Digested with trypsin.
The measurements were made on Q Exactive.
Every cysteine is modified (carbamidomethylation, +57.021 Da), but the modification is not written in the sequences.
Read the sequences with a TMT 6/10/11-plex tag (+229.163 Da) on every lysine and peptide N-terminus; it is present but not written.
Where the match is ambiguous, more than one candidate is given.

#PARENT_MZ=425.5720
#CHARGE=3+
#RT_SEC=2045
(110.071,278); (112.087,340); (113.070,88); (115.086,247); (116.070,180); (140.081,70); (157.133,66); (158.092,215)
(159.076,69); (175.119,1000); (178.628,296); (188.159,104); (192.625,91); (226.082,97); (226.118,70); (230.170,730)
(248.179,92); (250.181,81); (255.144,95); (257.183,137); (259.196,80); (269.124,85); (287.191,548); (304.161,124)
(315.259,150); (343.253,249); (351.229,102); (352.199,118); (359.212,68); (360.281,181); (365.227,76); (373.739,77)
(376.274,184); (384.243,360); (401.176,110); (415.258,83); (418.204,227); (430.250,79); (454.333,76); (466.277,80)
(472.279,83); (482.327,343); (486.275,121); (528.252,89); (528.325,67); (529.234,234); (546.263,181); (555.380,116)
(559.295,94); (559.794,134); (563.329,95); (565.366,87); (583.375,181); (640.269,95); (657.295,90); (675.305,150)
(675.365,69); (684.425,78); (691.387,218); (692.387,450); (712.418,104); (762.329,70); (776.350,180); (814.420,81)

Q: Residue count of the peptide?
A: 8 residues in total.

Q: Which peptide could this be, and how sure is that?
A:
* LRTEQNER (prob. 99%)

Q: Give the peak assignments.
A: 112.087 -> R-NH3 immonium, 158.092 -> y1-NH3, 175.119 -> y1, 230.170 -> whole tag, 250.181 -> b2^2+, 304.161 -> y2, 315.259 -> a1, 343.253 -> b1, 365.227 -> b4^2+, 401.176 -> y3-NH3, 418.204 -> y3, 482.327 -> b2-NH3, 486.275 -> b6^2+, 528.252 -> y4-H2O, 529.234 -> y4-NH3, 546.263 -> y4, 583.375 -> b3-NH3, 657.295 -> y5-H2O, 675.305 -> y5, 712.418 -> b4-NH3, 776.350 -> y6

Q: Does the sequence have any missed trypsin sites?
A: 1, C-terminal to R2.

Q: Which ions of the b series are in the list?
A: b1, b2, b4 and b6.

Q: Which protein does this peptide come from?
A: Kinectin (KTN1, Q86UP2), residues 1269 to 1276.